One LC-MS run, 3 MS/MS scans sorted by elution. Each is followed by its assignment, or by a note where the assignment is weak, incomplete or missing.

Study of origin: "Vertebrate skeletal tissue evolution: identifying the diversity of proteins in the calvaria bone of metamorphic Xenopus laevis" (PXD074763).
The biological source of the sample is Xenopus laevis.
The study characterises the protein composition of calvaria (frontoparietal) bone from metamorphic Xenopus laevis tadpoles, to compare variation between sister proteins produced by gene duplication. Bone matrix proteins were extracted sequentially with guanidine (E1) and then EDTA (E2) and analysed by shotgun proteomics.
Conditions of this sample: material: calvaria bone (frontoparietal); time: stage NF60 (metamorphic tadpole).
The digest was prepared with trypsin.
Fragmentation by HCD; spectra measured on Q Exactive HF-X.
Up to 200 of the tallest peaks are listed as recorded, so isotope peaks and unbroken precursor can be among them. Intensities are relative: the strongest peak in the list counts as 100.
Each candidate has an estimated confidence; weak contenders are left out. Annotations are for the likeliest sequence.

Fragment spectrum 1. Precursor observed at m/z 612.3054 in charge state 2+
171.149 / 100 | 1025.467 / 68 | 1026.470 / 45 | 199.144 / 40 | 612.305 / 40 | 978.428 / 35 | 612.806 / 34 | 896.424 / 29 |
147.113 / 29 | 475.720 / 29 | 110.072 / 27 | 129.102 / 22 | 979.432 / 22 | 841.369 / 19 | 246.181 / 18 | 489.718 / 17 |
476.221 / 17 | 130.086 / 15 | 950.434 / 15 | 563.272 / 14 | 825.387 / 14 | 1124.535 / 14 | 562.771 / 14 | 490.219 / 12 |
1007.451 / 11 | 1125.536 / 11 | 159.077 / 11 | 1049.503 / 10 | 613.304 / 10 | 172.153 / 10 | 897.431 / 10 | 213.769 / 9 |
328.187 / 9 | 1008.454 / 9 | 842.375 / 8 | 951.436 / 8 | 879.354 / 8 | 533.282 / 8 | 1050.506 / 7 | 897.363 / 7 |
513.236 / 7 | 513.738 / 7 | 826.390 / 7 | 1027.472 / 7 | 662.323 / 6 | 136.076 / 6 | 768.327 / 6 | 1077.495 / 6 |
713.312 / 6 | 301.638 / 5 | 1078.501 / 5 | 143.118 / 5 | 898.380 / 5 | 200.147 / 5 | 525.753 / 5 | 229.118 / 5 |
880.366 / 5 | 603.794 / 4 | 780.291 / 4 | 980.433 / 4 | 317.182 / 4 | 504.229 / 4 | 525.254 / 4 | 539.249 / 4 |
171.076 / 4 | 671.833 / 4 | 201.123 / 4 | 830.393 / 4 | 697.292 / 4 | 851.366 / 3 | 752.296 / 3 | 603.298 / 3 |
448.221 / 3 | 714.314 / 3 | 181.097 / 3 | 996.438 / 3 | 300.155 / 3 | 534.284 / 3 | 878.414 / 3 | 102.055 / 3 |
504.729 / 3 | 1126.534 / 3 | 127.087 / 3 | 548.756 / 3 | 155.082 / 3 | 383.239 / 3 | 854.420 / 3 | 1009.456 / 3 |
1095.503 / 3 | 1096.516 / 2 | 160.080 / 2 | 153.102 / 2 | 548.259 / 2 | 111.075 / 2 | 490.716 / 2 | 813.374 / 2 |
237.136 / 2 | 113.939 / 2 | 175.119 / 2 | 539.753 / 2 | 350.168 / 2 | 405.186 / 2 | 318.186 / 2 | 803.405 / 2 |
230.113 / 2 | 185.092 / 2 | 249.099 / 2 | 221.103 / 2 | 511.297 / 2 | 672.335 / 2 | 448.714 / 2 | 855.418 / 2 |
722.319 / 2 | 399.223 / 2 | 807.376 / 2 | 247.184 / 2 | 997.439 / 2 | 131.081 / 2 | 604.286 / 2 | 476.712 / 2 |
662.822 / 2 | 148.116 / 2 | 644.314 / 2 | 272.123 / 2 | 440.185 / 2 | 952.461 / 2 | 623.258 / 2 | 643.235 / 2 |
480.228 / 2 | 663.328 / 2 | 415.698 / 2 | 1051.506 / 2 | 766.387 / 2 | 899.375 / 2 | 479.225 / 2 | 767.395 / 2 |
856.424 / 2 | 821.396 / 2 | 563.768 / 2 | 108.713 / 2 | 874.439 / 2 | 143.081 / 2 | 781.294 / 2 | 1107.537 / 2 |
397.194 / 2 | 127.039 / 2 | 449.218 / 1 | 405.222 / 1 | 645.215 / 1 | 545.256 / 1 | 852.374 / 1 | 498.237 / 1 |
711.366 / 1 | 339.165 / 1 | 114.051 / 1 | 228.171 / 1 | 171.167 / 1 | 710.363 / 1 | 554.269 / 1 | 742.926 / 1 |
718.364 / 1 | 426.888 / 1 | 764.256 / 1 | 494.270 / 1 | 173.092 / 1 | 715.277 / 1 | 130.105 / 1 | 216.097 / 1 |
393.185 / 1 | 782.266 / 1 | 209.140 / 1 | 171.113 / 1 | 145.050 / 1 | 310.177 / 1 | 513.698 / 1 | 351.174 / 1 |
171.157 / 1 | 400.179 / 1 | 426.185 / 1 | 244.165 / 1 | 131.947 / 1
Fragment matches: 147.113 y1, 246.181 y2, 383.239 y3, 511.297 y4, 662.323 y5, 825.387 y6, 896.424 y7, 448.714 y7 2+, 1025.467 y8, 513.236 y8 2+, 1124.535 y9, 562.771 y9 2+, 199.144 b2, 328.187 b3, 399.223 b4, 713.312 b6, 841.369 b7, 978.428 b8, 489.718 b8 2+, 1077.495 b9, 539.249 b9 2+, 129.102 y1-H2O, 130.086 y1-NH3, 228.171 y2-H2O, 494.270 y4-NH3, 644.314 y5-H2O, 807.376 y6-H2O, 878.414 y7-H2O, 1007.451 y8-H2O, 504.229 y8-H2O 2+, 310.177 b3-H2O, 171.149 a2, 813.374 a7, 950.434 a8, 1049.503 a9, 603.298 parent-H2O 2+, 603.794 parent-NH3 2+, 612.305 parent 2+, 201.123 internal VE-CO, 209.140 internal HV-CO, 229.118 internal VE, 237.136 internal HV, 300.155 internal VEA, 102.055 imm(E), 110.072 imm(H), 136.076 imm(Y), 111.075 imm(H) iso1, 130.105 y1-H2O iso1, 148.116 y1 iso1, 172.153 a2 iso1, 200.147 b2 iso1, 247.184 y2 iso1, 449.218 y7 2+ iso1, 490.219 b8 2+ iso1, 490.716 b8 2+ iso2, 504.729 y8-H2O 2+ iso1, 513.738 y8 2+ iso1, 539.753 b9 2+ iso1, 563.272 y9 2+ iso1, 612.806 parent 2+ iso1, 613.304 parent 2+ iso2, 663.328 y5 iso1, 714.314 b6 iso1, 826.390 y6 iso1, 842.375 b7 iso1, 897.431 y7 iso1, 951.436 a8 iso1, 979.432 b8 iso1, 980.433 b8 iso2, 1008.454 y8-H2O iso1, 1009.456 y8-H2O iso2, 1026.470 y8 iso1, 1027.472 y8 iso2, 1050.506 a9 iso1, 1051.506 a9 iso2, 1078.501 b9 iso1, 1125.536 y9 iso1, 1126.534 y9 iso2
First choice: VVEAYEQHVK with a sodium ion in place of a proton (+21.982 Da); the site is not settled
Confidence: 0.90
Alternative assignments: none
Measured neutral mass: 1222.596 Da

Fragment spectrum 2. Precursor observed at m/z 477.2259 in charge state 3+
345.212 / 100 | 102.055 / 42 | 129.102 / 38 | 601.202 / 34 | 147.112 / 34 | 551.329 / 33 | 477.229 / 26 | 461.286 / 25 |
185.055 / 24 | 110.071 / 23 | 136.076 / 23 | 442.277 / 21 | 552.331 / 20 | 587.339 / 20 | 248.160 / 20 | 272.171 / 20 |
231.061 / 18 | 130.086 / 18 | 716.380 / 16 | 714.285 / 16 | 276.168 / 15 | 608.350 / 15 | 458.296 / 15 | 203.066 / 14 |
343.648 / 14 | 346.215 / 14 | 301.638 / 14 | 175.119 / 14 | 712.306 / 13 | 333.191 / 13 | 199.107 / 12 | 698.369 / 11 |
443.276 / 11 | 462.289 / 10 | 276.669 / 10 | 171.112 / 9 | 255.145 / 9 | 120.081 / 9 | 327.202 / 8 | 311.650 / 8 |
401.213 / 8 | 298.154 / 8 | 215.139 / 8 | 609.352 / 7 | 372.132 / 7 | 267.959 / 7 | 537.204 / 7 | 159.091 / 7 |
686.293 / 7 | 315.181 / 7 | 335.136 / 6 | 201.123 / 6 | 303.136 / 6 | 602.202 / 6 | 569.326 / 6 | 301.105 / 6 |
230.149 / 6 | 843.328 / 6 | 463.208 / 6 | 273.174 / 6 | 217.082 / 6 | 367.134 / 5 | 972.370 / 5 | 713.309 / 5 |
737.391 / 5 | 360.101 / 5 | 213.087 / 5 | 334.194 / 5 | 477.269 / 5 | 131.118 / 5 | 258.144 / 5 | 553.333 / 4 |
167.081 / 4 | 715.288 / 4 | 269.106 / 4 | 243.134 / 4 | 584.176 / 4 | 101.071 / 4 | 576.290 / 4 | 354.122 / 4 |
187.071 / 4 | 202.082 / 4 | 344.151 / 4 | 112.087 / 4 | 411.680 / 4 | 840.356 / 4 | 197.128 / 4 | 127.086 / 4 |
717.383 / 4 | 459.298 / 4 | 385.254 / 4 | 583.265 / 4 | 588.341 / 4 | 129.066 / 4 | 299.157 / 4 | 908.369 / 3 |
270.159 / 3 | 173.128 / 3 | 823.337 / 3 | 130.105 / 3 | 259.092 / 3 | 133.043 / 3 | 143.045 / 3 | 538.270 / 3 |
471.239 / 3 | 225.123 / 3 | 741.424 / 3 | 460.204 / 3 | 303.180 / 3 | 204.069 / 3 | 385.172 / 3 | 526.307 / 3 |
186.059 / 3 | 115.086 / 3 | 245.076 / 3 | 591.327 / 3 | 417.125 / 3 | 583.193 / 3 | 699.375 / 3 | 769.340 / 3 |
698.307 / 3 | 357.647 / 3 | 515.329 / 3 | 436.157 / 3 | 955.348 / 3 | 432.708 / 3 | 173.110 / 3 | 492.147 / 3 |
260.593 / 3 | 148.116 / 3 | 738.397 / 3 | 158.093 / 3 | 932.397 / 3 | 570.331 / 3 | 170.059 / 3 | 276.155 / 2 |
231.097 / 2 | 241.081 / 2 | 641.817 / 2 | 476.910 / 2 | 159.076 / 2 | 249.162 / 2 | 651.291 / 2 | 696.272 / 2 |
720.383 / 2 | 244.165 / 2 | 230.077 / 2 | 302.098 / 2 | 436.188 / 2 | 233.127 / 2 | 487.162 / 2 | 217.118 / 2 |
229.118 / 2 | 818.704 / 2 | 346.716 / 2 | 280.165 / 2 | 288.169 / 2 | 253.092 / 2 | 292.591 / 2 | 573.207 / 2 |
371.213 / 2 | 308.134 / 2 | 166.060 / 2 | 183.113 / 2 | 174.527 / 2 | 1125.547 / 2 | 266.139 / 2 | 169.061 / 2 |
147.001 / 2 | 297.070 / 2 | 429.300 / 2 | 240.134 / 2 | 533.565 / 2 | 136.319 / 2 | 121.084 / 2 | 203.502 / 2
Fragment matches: 147.112 y1, 248.160 y2, 345.212 y3, 173.110 y3 2+, 458.296 y4, 587.339 y5, 716.380 y6, 641.817 y11 2+, 372.132 b3, 601.202 b5, 301.105 b5 2+, 714.285 b6, 357.647 b6 2+, 843.328 b7, 972.370 b8, 129.102 y1-H2O, 130.086 y1-NH3, 230.149 y2-H2O, 327.202 y3-H2O, 569.326 y5-H2O, 698.369 y6-H2O, 308.134 b3-CH4SO, 354.122 b3-H2O, 537.204 b5-CH4SO, 583.193 b5-H2O, 584.176 b5-NH3, 292.591 b5-NH3 2+, 696.272 b6-H2O, 908.369 b8-CH4SO, 955.348 b8-NH3, 573.207 a5, 686.293 a6, 367.134 internal HNN[Deamidated], 102.055 imm(E), 110.071 imm(H), 130.105 y1-H2O iso1, 148.116 y1 iso1, 249.162 y2 iso1, 346.215 y3 iso1, 459.298 y4 iso1, 570.331 y5-H2O iso1, 588.341 y5 iso1, 602.202 b5 iso1, 699.375 y6-H2O iso1, 715.288 b6 iso1, 717.383 y6 iso1
First choice: M[Oxidation]SHNN[Deamidated]LEEIPTK
Confidence: 0.55
Alternative assignments: M[Oxidation]SHN[Deamidated]NLEEIPTK (prob. 0.40); MSH[Oxidation]N[Deamidated]NLEEIPTK (prob. 0.05)
Positional isomers that this scan does not fully resolve.
Measured neutral mass: 1428.656 Da

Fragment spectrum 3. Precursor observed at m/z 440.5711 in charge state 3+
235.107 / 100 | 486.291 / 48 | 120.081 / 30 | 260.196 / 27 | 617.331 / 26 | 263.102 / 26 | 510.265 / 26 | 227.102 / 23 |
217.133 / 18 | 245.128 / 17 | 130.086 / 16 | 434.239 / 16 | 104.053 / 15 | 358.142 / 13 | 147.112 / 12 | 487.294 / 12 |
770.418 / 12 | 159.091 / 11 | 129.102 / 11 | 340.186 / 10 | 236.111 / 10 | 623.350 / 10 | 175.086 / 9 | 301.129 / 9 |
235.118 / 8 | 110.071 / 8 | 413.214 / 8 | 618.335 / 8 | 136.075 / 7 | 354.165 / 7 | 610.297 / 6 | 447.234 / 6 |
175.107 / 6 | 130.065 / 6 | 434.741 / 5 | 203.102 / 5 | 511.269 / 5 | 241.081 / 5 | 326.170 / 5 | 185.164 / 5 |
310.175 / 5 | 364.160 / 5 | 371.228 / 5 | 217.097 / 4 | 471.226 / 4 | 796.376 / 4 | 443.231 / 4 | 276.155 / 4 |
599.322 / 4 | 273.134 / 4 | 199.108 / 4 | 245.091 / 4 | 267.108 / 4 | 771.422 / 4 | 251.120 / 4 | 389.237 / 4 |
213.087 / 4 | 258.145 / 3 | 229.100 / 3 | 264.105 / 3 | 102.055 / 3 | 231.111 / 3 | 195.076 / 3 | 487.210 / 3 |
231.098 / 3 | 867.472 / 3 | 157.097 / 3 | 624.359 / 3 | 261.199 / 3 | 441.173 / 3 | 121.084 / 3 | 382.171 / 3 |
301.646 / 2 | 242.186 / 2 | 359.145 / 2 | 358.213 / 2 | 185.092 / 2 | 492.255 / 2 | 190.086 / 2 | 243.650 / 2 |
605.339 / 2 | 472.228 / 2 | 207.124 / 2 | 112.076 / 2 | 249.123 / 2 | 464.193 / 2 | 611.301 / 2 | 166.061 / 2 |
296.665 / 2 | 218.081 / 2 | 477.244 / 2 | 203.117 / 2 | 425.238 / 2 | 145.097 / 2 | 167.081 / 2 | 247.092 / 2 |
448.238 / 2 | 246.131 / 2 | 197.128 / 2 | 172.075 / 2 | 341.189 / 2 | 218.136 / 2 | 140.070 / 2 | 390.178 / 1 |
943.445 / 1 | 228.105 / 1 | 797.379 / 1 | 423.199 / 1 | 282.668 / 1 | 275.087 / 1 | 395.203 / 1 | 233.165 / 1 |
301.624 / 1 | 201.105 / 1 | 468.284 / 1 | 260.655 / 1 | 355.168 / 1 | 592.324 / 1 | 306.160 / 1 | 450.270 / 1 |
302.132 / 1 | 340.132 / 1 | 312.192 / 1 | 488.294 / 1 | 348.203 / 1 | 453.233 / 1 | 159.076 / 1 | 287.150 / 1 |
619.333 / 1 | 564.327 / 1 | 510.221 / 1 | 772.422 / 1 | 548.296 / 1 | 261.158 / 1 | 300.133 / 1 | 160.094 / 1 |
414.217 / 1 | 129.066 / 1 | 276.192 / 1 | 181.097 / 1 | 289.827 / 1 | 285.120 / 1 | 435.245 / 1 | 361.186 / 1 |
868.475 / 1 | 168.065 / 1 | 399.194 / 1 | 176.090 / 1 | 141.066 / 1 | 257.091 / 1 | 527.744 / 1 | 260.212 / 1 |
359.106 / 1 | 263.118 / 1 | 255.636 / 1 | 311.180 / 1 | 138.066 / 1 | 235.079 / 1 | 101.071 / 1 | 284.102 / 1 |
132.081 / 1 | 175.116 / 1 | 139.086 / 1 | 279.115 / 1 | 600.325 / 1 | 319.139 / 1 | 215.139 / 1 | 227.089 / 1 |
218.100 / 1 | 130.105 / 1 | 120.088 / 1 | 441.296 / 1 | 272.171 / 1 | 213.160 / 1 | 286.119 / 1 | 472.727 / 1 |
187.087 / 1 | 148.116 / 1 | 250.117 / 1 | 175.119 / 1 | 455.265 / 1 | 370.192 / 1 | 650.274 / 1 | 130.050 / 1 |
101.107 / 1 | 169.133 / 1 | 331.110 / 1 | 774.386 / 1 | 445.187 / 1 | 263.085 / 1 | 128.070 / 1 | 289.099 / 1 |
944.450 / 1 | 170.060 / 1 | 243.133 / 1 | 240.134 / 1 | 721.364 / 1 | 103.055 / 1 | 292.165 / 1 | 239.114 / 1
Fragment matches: 147.112 y1, 276.155 y2, 413.214 y3, 510.265 y4, 255.636 y4 2+, 623.350 y5, 770.418 y6, 867.472 y7, 434.239 y7 2+, 241.081 b2, 354.165 b3, 453.233 b4, 129.102 y1-H2O, 130.086 y1-NH3, 258.145 y2-H2O, 395.203 y3-H2O, 492.255 y4-H2O, 605.339 y5-H2O, 425.238 y7-H2O 2+, 102.055 a1, 213.087 a2, 326.170 a3, 348.203 internal LPH, 358.213 internal PFL, 364.160 internal PHE, 455.265 internal PFLP, 477.244 internal LPHE, 592.324 internal PFLPH, 721.364 internal PFLPHE, 101.107 imm(K), 110.071 imm(H), 120.081 imm(F), 121.084 imm(F) iso1, 148.116 y1 iso1, 355.168 b3 iso1, 414.217 y3 iso1, 434.741 y7 2+ iso1, 435.245 y7 2+ iso2, 511.269 y4 iso1, 624.359 y5 iso1, 771.422 y6 iso1, 772.422 y6 iso2, 868.475 y7 iso1
First choice: EE[Dehydrated]IVPFLPHEK
Confidence: 0.45
Alternative assignments: E[Dehydrated]EIVPFLPHEK (prob. 0.45)
Positional isomers that this scan does not fully resolve.
Measured neutral mass: 1318.691 Da